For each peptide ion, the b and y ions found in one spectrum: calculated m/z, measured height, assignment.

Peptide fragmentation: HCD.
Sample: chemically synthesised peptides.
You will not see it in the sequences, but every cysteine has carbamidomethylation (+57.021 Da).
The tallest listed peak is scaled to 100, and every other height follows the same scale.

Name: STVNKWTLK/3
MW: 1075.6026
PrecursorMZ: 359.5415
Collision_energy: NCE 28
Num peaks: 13
147.113 100 y1
189.087 34 b2
260.197 71 y2
265.650 8 b5 2+
338.213 7 y5 2+
361.245 41 y3
395.235 56 y6 2+
444.769 51 y7 2+
495.293 17 y8 2+
547.324 58 y4
675.419 45 y5
789.462 76 y6
888.530 3 y7

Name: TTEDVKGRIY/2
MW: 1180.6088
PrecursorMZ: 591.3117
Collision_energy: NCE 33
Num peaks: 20
182.081 7 y1
203.103 48 b2
295.165 3 y2
318.695 6 y5 2+
332.145 3 b3
368.229 17 y6 2+
425.743 18 y7 2+
444.233 22 b8 2+
447.172 34 b4
451.266 6 y3
490.264 38 y8 2+
500.775 10 b9 2+
508.288 73 y4
540.788 60 y9 2+
546.241 5 b5
636.383 100 y5
735.451 64 y6
850.478 68 y7
979.521 81 y8
1080.568 5 y9

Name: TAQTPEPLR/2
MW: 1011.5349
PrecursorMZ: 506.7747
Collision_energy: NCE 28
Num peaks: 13
173.092 17 b2
175.119 2 y1
301.151 13 b3
306.179 15 y5 2+
356.703 2 y6 2+
385.256 14 y3
402.198 16 b4
420.732 6 y7 2+
514.298 3 y4
611.351 100 y5
712.399 45 y6
840.457 25 y7
911.495 1 y8

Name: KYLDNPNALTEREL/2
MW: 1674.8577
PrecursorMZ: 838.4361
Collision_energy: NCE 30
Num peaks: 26
292.166 18 b2
405.250 21 b3
417.246 15 y3
520.277 51 b4
521.780 6 y9 2+
546.288 9 y4
578.801 1 y10 2+
630.317 1 b11 2+
634.320 13 b5
647.336 26 y5
692.857 1 y12 2+
708.367 5 b12 2+
731.372 2 b6
760.420 17 y6
772.889 8 b13 2+
774.389 4 y13 2+
831.457 14 y7
845.415 3 b7
916.452 4 b8
945.500 11 y8
1029.536 5 b9
1042.553 100 y9
1130.584 1 b10
1156.596 48 y10
1271.623 22 y11
1384.707 11 y12

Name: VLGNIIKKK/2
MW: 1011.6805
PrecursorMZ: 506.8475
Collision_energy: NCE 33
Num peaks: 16
147.113 15 y1
213.160 25 b2
270.181 5 b3
275.208 12 y2
372.261 2 y6 2+
384.224 6 b4
400.771 18 y7 2+
403.303 17 y3
457.313 39 y8 2+
497.308 4 b5
516.387 17 y4
629.471 11 y5
743.514 8 y6
800.535 100 y7
866.582 3 b8
913.619 23 y8

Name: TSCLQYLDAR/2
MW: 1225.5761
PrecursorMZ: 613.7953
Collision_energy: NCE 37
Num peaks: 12
175.119 15 y1
189.087 9 b2
246.156 100 y2
349.118 10 b3
361.183 13 y3
462.202 2 b4
474.267 15 y4
637.330 45 y5
765.389 47 y6
878.473 35 y7
1038.504 18 y8
1125.536 3 y9

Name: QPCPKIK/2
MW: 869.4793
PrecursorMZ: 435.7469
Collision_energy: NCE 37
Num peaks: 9
147.113 100 y1
226.119 5 b2
260.197 55 y2
371.718 9 y6 2+
388.292 16 y3
485.345 56 y4
645.375 21 y5
724.381 10 b6
742.428 2 y6

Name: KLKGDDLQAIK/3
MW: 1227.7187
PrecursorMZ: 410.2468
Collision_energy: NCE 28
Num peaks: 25
147.113 100 y1
230.150 5 y4 2+
242.186 18 b2
260.197 32 y2
271.668 8 b5 2+
286.692 5 y5 2+
329.182 23 b6 2+
331.234 62 y3
370.281 3 b3
385.724 27 b7 2+
427.303 1 b4
449.753 15 b8 2+
459.293 61 y4
485.272 11 b9 2+
494.277 27 y9 2+
541.814 4 b10 2+
550.819 34 y10 2+
572.377 22 y5
657.357 19 b6
687.404 10 y6
770.441 13 b7
802.430 1 y7
859.452 22 y8
898.499 3 b8
969.536 11 b9

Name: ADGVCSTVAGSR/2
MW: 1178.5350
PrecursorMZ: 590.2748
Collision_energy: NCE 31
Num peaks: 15
175.119 2 y1
187.071 7 b2
244.093 27 b3
262.151 1 y2
319.172 10 y3
343.161 7 b4
390.210 18 y4
419.198 8 y8 2+
489.278 11 y5
503.192 1 b5
590.326 18 y6
677.358 43 y7
837.388 100 y8
936.457 3 y9
993.478 7 y10

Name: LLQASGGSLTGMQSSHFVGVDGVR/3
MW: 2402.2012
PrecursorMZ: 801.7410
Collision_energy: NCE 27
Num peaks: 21
175.119 4 y1
227.175 13 b2
331.209 13 y3
355.234 17 b3
426.271 9 b4
513.303 4 b5
602.326 9 y6
738.357 17 y14 2+
788.880 30 y15 2+
845.422 13 y16 2+
848.462 9 y8
888.939 9 y17 2+
917.449 17 y18 2+
945.960 35 y19 2+
985.521 9 y9
989.476 65 y20 2+
1024.995 100 y21 2+
1037.007 9 b21 2+
1072.553 4 y10
1089.024 17 y22 2+
1159.585 4 y11

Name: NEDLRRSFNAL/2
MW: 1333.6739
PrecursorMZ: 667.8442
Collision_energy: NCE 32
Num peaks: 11
132.102 5 y1
203.139 7 y2
244.093 7 b2
392.707 5 b6 2+
432.246 12 y7 2+
436.223 6 b7 2+
488.788 100 y8 2+
546.301 26 y9 2+
566.778 12 b9 2+
602.297 17 b10 2+
707.383 7 y6

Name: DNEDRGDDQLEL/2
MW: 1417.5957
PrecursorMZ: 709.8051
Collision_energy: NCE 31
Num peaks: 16
132.102 16 y1
230.077 7 b2
261.145 13 y2
359.120 5 b3
374.229 3 y3
459.165 12 b8 2+
523.195 19 b9 2+
579.737 14 b10 2+
630.248 4 b5
644.258 3 b11 2+
687.269 5 b6
802.296 12 b7
917.323 39 b8
1045.382 100 b9
1158.466 51 b10
1287.508 10 b11

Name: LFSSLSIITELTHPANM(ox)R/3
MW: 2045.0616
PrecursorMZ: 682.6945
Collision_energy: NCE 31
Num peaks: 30
175.119 7 y1
261.160 57 b2
302.647 1 y5 2+
348.192 12 b3
371.177 6 y6 2+
421.701 4 y7 2+
435.224 6 b4
436.197 5 y3
478.243 6 y8 2+
507.234 4 y4
542.764 9 y9 2+
548.308 3 b5
593.288 33 y10 2+
604.287 100 y5
635.340 2 b6
649.830 46 y11 2+
706.372 23 y12 2+
741.346 41 y6
749.888 71 y13 2+
806.430 15 y14 2+
842.394 37 y7
849.946 21 y15 2+
893.462 81 y16 2+
955.478 20 y8
966.996 12 y17 2+
1084.520 17 y9
1185.568 43 y10
1298.652 22 y11
1411.736 3 y12
1498.768 4 y13